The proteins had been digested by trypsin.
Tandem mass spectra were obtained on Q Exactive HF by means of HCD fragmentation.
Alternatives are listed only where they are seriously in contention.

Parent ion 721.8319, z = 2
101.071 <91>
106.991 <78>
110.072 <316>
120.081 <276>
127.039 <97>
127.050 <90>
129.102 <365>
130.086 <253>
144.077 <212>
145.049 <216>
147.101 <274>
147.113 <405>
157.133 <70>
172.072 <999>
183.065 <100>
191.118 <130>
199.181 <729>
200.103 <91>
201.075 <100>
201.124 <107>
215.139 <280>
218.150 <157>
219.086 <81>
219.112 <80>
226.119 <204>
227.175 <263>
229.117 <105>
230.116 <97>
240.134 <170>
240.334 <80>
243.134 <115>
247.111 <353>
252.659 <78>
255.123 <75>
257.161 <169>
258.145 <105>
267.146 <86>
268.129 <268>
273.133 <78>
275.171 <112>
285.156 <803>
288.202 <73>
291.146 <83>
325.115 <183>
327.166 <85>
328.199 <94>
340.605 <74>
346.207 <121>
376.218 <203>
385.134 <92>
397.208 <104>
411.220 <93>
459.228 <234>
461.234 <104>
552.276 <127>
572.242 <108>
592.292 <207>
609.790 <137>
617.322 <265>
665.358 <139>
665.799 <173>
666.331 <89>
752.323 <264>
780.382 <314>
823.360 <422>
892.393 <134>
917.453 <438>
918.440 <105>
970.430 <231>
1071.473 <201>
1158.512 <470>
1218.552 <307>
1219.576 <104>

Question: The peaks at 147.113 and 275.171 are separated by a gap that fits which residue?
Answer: Here the gap is 128.058, a match for glutamine (Q) with its residue mass of 128.059.

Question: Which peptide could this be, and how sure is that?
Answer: NGLSTFAC[+57.0215]SETQK
Probability: 99%
Runners-up: none close

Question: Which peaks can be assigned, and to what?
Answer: 101.071 (imm Q), 120.081 (imm F), 129.102 (y1-H2O), 130.086 (y1-NH3), 144.077 (a2), 147.113 (y1), 172.072 (b2), 257.161 (a3), 258.145 (y2-NH3), 267.146 (b3-H2O), 268.129 (b3-NH3), 275.171 (y2), 285.156 (b3), 376.218 (y3), 592.292 (y5), 752.323 (y6), 823.360 (y7), 970.430 (y8), 1071.473 (y9), 1158.512 (y10)

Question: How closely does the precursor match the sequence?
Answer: With a calculated m/z of 721.8326, the error comes to -1.0 ppm.